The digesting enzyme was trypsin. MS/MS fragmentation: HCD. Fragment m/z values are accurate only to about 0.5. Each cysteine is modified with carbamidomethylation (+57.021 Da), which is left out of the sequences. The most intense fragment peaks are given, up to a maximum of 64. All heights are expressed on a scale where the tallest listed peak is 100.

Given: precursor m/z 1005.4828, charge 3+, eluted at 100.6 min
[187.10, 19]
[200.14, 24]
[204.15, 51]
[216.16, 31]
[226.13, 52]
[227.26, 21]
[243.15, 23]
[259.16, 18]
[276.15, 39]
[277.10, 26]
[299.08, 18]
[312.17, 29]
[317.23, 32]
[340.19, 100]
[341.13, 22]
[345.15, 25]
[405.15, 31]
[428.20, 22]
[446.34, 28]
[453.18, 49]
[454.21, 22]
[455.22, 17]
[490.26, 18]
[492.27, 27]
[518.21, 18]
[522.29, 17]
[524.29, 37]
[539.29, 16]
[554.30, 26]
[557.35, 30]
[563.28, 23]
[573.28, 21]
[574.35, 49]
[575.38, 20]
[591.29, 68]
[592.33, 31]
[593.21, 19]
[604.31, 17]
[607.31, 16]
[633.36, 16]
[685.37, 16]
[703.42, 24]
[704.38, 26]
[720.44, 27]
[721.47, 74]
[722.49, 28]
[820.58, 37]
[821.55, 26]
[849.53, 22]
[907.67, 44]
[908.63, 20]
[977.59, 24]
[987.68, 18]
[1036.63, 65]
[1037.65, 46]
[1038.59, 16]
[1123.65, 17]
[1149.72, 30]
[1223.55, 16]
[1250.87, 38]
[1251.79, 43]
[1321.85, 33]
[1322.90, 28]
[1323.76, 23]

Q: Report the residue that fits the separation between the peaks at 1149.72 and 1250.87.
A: The distance between the peaks is 101.15, which fits the residue mass of threonine (T), 101.05.

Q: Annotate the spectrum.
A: 204.15 y2 | 216.16 b2 | 317.23 y3 or a3 | 345.15 b3 | 446.34 y4 | 492.27 b4 | 557.35 y5-NH3 | 563.28 a5 | 573.28 b5-H2O | 574.35 y5 | 575.38 y5 iso1 | 591.29 b5 | 592.33 b5 iso1 | 703.42 y6-H2O or b6-NH3 | 720.44 b6 | 721.47 y6 | 722.49 y6 iso1 | 820.58 y7 | 849.53 b7 | 907.67 y8 | 908.63 y8 iso1 | 977.59 b8 | 1036.63 y9 | 1037.65 y9 iso1 | 1149.72 y10 | 1223.55 b10-H2O | 1250.87 y11 | 1321.85 y12 | 1322.90 y12 iso1

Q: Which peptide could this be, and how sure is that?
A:
#1 TNEM(ox)VEEQYTPQNLATLESVFQELGK - secure, 99%

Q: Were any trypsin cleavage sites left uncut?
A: No missed sites.